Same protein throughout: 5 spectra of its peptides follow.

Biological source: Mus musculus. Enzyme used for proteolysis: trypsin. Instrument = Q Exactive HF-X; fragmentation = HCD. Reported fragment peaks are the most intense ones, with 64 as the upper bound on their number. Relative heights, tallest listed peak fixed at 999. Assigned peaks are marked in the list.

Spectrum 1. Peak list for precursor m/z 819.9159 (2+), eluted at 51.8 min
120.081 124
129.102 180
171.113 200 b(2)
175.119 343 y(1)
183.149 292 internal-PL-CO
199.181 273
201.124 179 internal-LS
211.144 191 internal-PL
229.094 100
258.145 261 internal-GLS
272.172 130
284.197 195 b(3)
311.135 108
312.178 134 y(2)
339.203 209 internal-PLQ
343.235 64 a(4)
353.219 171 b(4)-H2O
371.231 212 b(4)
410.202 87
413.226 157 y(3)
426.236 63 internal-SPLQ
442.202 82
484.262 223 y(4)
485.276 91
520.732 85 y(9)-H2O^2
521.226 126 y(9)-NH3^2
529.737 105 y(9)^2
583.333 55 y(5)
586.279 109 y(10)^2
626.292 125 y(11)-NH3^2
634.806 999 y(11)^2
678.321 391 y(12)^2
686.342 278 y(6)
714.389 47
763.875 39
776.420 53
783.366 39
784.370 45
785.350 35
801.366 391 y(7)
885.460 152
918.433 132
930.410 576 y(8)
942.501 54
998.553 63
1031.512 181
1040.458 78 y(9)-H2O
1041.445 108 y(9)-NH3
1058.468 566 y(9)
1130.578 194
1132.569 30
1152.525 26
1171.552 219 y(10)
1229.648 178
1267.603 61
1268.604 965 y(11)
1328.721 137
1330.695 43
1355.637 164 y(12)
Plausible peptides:
1. LGLSPLQEDCVATHR 99%

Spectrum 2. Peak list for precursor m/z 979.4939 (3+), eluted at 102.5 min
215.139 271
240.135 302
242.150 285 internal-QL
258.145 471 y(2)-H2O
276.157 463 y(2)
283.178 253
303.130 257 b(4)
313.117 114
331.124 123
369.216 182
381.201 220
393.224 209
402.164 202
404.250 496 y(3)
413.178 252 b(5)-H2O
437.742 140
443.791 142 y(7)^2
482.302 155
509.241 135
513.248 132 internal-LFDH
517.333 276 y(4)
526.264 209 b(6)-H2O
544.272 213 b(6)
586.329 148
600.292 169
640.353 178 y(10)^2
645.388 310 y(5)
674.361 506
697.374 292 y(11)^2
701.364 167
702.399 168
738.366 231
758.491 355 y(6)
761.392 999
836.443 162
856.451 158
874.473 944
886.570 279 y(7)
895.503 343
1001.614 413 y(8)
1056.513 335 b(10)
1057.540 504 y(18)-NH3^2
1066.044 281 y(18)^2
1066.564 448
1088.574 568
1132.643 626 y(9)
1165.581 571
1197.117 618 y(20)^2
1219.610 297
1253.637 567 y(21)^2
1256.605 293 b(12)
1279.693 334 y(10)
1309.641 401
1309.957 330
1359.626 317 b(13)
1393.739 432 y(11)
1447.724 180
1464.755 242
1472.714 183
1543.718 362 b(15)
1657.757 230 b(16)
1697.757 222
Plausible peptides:
1. GSGTQLFDHIAECLANFMDKLQIKEK 99%

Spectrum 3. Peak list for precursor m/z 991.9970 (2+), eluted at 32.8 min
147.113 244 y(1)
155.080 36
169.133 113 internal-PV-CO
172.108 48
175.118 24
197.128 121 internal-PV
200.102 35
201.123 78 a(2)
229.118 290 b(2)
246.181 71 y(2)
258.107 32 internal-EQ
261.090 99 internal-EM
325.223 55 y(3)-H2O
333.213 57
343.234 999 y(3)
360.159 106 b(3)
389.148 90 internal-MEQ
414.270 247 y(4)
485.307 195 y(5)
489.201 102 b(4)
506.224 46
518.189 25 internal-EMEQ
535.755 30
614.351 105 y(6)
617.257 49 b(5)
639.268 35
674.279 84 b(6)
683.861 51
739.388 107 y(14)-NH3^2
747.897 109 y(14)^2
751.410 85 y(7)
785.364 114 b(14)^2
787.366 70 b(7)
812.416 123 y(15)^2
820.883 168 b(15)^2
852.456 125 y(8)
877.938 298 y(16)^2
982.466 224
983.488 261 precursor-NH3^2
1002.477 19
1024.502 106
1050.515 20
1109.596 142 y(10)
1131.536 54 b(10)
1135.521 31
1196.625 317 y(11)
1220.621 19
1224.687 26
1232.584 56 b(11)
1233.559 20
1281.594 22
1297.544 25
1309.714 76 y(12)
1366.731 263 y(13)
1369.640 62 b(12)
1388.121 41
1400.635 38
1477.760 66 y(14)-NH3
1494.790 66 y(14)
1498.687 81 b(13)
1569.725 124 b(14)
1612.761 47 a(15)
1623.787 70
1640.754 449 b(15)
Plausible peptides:
1. VEMEQGLSKETHEAAPVK 99%

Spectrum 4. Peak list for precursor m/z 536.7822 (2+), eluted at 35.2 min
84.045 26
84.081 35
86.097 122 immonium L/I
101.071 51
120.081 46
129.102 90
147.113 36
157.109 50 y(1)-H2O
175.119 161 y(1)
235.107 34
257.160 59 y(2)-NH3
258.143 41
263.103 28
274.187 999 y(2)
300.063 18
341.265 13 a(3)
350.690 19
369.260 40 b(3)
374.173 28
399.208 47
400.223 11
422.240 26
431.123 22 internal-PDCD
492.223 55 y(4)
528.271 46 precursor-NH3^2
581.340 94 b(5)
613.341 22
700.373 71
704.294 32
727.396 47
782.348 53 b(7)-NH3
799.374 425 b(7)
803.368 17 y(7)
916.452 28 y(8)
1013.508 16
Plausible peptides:
1. RLVPDCDVR 99%

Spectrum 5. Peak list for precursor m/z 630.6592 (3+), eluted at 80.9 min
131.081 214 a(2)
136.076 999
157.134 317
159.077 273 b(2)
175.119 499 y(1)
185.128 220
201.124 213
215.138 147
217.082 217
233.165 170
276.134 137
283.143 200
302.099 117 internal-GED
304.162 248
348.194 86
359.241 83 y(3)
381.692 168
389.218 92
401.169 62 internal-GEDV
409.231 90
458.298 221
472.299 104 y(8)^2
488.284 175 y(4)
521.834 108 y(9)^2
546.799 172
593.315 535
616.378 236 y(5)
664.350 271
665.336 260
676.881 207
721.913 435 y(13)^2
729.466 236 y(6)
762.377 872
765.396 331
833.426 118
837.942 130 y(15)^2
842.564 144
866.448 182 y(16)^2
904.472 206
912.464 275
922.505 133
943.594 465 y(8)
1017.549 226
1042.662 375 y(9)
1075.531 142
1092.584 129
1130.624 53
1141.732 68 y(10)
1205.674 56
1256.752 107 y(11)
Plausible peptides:
1. ASGCEGEDVVTLLKEAIR 99%
Likely co-fragmented peptide: KYAWQGVALLPFVDER, 3+, precursor 631.34. Ions: y(2) at 304.16 | y(6) at 762.38 | b(7) at 833.43 | b(8) at 904.47 | b(9) at 1017.55

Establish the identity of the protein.
Hexokinase-2 (Hk2, O08528).

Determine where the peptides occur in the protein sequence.
GSGTQLFDHIAECLANFMDKLQIKEK (121-146), LGLSPLQEDCVATHR (359-373), RLVPDCDVR (433-441), VEMEQGLSKETHEAAPVK (493-510), ASGCEGEDVVTLLKEAIR (625-642).

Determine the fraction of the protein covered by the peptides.
86 out of 917 residues (9%).